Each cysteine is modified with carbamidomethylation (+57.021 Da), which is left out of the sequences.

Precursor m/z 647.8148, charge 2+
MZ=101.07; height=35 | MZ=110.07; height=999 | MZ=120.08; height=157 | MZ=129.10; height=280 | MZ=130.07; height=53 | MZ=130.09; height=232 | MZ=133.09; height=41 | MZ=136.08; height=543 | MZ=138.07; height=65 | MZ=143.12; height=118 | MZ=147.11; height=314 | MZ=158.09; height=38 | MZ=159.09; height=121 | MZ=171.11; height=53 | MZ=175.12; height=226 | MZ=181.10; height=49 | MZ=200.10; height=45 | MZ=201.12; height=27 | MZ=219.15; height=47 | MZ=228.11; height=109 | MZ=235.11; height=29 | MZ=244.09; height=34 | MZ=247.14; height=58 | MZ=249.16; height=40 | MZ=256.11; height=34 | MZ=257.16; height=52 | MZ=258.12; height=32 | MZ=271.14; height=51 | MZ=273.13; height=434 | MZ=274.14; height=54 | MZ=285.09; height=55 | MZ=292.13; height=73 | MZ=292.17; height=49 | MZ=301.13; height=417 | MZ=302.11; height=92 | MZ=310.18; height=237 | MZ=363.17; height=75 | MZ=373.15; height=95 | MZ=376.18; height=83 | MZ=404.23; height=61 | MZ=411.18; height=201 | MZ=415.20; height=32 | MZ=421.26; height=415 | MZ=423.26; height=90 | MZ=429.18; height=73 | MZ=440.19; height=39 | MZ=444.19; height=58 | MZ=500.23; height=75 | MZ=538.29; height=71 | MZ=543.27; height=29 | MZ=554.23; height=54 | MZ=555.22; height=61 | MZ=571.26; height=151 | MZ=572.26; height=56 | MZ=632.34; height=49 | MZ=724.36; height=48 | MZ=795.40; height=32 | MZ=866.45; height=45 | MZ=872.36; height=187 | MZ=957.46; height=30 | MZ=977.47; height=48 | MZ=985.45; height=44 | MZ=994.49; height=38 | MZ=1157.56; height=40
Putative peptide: HYQAAWDLYK
Probability correct: 99%
Elemental formula: C62H83N15O16
Monoisotopic mass: 1293.6142 Da
Error: +0.6 ppm
Bonds covered: 9 of 9
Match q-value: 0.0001
Protein match: Heat shock protein STI1 (NCU00714, Q7SET2)
Protein positions: 274-283
Observed mass: 1293.615 Da
Matched peaks: imm(Q) 101.07, imm(H) 110.07, y1-H2O 129.10, y1-NH3 130.09, imm(Y) 136.08, y1 147.11, imm(W) 159.09, internal-QA 200.10, internal-AW 258.12, internal-QAA 271.14, a2 273.13, internal-YQ 292.13, y2-H2O 292.17, b2 301.13, internal-WD 302.11, y2 310.18, internal-YQA 363.17, internal-AWD 373.15, b3-H2O 411.18, internal-WDL 415.20, y3 423.26, b3 429.18, internal-AAWD 444.19, b4 500.23, y4 538.29, a5 543.27, b5-NH3 554.23, b5 571.26, y5 724.36, y6 795.40, y7 866.45, b7 872.36, a8 957.46, y8-NH3 977.47, b8 985.45, y8 994.49, y9 1157.56

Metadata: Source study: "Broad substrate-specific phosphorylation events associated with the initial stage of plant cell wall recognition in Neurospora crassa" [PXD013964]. The sample comes from Neurospora crassa. Sample conditions: strain: FGSC 2489; genotype: wild type; medium: Vogel's salts, pre-grown on 2% sucrose; treatment: glucomannodextrins; dose: 2 mM; time: 2 minute. Enzyme: trypsin. Acquisition instrument: Q Exactive.